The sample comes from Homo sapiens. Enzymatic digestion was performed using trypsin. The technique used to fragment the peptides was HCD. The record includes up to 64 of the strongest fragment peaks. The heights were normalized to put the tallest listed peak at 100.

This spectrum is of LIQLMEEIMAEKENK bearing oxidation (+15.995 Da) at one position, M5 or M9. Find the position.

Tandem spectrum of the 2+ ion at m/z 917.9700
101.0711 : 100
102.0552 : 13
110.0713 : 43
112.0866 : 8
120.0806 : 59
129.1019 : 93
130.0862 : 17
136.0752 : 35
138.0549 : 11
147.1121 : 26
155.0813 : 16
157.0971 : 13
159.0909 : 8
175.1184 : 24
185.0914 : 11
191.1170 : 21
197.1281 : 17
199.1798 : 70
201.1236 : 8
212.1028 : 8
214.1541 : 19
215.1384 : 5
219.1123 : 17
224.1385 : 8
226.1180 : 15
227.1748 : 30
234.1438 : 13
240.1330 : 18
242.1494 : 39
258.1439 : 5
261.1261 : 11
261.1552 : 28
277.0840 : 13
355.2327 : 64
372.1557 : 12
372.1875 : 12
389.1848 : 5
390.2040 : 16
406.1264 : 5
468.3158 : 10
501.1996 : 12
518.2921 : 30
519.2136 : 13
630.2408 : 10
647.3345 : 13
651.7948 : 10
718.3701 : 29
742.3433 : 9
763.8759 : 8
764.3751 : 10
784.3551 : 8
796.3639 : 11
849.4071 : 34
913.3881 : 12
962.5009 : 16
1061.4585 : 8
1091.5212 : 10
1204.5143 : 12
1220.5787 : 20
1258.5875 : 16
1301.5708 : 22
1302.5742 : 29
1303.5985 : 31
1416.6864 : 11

LIQLM(ox)EEIMAEKENK, modified at M5. Agreement with y7 at 849.4071, y8 at 962.5009 and y10 at 1220.5787 is found for M5 but not for M9.

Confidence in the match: almost certain, 99%
Matched peaks: 101.07 is imm. Q | 102.06 is imm. E | 129.10 is y1-H2O | 130.09 is y1-NH3 | 147.11 is y1 | 199.18 is a2 | 227.17 is b2 | 261.16 is y2 | 355.23 is b3 | 372.19 is y3-H2O | 389.18 is internal QLM(ox) | 406.13 is internal M(ox)EE | 468.32 is b4 | 518.29 is y4 | 519.21 is internal LM(ox)EE | 647.33 is y5 | 718.37 is y6 | 796.36 is y13-NH3^2+ | 849.41 is y7 | 962.50 is y8 | 1220.58 is y10